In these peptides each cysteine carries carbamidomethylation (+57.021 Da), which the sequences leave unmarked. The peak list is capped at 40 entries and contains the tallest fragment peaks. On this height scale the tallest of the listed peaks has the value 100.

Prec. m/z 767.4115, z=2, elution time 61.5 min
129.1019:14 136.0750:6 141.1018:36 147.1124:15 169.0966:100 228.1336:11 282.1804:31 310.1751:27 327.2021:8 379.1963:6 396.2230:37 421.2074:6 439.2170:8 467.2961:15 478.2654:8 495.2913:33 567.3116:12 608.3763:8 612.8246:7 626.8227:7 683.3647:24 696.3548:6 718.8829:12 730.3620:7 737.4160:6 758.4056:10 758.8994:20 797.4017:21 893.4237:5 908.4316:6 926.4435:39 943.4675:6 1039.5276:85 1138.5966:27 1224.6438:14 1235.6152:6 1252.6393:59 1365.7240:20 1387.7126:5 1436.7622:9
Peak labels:
- y1-H2O, 129.1019
- imm Y, 136.0750
- a2, 141.1018
- y1, 147.1124
- b2, 169.0966
- int IN, 228.1336
- b3, 282.1804
- y2, 310.1751
- int INV, 327.2021
- b4-NH3, 379.1963
- b4, 396.2230
- y3-H2O, 421.2074
- y3, 439.2170
- a5, 467.2961
- b5-NH3, 478.2654
- b5, 495.2913
- y4, 567.3116
- b6, 608.3763
- b11++, 612.8246
- y10++, 626.8227
- y11++, 683.3647
- y5, 696.3548
- y12++, 718.8829
- b7, 737.4160
- p-H2O++, 758.4056
- p-NH3++, 758.8994
- y6, 797.4017
- y7-H2O, 908.4316
- y7, 926.4435
- y8, 1039.5276
- y9, 1138.5966
- b11, 1224.6438
- y10-NH3, 1235.6152
- y10, 1252.6393
- y11, 1365.7240
- b12, 1387.7126
- y12, 1436.7622
Possible identities:
#1 PAINVLETEKEYK (confidence 0.99)
Backbone bonds with an ion: 12 of 12
Specificity: one end was not made by the enzyme

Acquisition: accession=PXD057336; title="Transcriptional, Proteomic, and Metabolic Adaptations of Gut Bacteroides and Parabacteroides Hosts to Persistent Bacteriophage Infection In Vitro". The study asks how gut Bacteroides and Parabacteroides hosts adapt to persistent phage infection (crAss-like and other phages), allowing phage and host to coexist. Four phage-host pairs were serially co-cultured with phage, or without phage as controls, for 5 days in FAB medium, with 4 biological replicates each. Cell pellets and culture supernatants were collected at mid-log phase on day 5 for proteomics. The protease here was trypsin. Mass spectrometer: Orbitrap Exploris 480. Fragmentation method: HCD.